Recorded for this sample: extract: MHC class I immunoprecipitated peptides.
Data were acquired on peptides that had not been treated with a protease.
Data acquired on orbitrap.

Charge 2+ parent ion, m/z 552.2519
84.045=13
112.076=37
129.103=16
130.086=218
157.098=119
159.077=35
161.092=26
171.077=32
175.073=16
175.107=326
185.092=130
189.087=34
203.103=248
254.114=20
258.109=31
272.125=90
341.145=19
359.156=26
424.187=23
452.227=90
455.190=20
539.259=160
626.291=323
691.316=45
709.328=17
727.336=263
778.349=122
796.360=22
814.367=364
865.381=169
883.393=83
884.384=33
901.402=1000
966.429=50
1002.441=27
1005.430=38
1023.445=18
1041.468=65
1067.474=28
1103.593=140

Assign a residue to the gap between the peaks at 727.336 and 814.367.
The spacing of 87.031 matches serine (S), whose residue mass is 87.032.

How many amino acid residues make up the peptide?
11 amino acid residues.

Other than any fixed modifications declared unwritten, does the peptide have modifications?
None.

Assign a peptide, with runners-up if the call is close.
TTSSTSSGGYR (0.99)

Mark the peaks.
901.402: y9 | 814.367: y8 | 175.107: a2 | 626.291: y6 | 727.336: y7 | 203.103: b2 | 539.259: y5 | 185.092: b2-H2O | 452.227: y4 | 272.125: b3-H2O | 883.393: y9-H2O | 189.087: internal TS | 884.384: y9-NH3 | 171.077: internal TS-H2O | 1002.441: y10 | 161.092: internal TS-CO | 359.156: b4-H2O | 796.360: y8-H2O | 709.328: y7-H2O | 175.073: internal SS